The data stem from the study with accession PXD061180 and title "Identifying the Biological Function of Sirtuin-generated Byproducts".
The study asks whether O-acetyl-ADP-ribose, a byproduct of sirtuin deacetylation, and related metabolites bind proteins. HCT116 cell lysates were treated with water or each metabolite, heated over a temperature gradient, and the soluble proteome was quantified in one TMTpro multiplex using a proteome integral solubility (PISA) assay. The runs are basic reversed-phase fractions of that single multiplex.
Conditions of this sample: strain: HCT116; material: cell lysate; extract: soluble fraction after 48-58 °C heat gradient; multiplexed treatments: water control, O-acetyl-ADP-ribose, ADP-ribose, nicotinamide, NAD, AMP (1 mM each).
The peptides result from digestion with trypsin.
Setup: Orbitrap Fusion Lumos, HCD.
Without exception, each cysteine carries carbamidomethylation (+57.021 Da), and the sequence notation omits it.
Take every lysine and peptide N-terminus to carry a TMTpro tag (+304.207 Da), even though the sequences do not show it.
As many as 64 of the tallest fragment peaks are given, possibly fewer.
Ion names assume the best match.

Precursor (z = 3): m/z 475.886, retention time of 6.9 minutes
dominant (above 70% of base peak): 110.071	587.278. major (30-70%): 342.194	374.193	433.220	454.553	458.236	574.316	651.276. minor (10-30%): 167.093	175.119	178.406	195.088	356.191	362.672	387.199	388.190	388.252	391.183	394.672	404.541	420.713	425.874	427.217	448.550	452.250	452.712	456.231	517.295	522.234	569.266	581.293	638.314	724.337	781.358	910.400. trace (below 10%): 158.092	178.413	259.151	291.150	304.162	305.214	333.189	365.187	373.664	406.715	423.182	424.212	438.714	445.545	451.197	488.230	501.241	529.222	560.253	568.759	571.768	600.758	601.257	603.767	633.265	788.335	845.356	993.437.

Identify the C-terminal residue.
The residue is arginine (R).

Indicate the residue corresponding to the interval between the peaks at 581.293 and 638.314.
gap=57.021; residue=glycine (G); residue mass=57.021

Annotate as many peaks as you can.
| m/z | ion |
|---|---|
| 587.28 | y5-CH4SO |
| 110.07 | H immonium |
| 458.24 | y4-CH4SO |
| 574.32 | b3-CH4SO |
| 454.55 | prec-CH4SO+++ |
| 651.28 | y5 |
| 638.31 | b3 |
| 522.23 | y4 |
| 175.12 | y1 |
| 517.30 | b2-CH4SO |
| 362.67 | y6-CH4SO++ |
| 452.25 | b1 |
| 388.19 | b4++ |
| 724.34 | y6-CH4SO |
| 387.20 | y3-CH4SO |
| 781.36 | y7-CH4SO |
| 910.40 | y8-CH4SO |
| 394.67 | y6++ |
| 452.71 | b5++ |
| 581.29 | b2 |
| 391.18 | y7-CH4SO++ |
| 305.21 | whole tag |
| 304.16 | y2 |
| 488.23 | b6++ |
| 845.36 | y7 |
| 423.18 | y7++ |
| 158.09 | y1-NH3 |
| 633.27 | y5-H2O |
| 788.34 | y6 |
| 451.20 | y3 |

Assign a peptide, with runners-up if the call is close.
1) M[+15.9949]EGHEAM[+15.9949]ER (prob. 0.99)

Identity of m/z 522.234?
You are looking at y4 at m/z 522.234, which corresponds to the last 4 residues (AMER), charge 1+.

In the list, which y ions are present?
y1, y2, y3, y4, y5, y6 and y7.